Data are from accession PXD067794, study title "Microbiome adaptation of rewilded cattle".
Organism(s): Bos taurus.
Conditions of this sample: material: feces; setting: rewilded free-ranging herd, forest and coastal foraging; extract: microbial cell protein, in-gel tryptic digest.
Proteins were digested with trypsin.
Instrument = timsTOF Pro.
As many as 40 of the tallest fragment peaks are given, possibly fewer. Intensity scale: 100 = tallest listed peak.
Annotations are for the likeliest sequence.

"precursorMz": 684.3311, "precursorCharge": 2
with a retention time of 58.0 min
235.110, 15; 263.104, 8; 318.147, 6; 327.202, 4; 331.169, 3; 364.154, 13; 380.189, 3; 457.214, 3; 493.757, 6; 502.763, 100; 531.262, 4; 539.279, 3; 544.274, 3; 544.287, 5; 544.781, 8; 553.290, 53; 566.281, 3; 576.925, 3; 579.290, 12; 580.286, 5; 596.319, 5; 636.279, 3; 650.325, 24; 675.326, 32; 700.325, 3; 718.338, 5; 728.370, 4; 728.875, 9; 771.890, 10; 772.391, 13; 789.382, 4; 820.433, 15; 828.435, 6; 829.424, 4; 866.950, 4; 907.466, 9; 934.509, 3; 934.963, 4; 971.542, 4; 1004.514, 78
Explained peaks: y5 (579.290); y6 +A (650.325); y8 +GI (820.433); y9 +S (907.466); y10 +P (1004.514); y10++ (502.763); y11++ +T (553.290); b2 +DF (263.104); b3 +T (364.154); b7 (718.338); b8 +A (789.382); y10-H2O++ (493.757); y11-H2O++ (544.274); y11-NH3++ (544.781); b7-H2O (700.325); a2 (235.110); p-H2O++ (675.326)
Sequence: DFTPSGIAGAFQ[Deamidated]R (confidence 0.95)
Modified residues: deamidation on Q12; Elemental formula: C61H90N16O20; Monoisotopic mass: 1366.6517 Da; Mass error: -3.0 ppm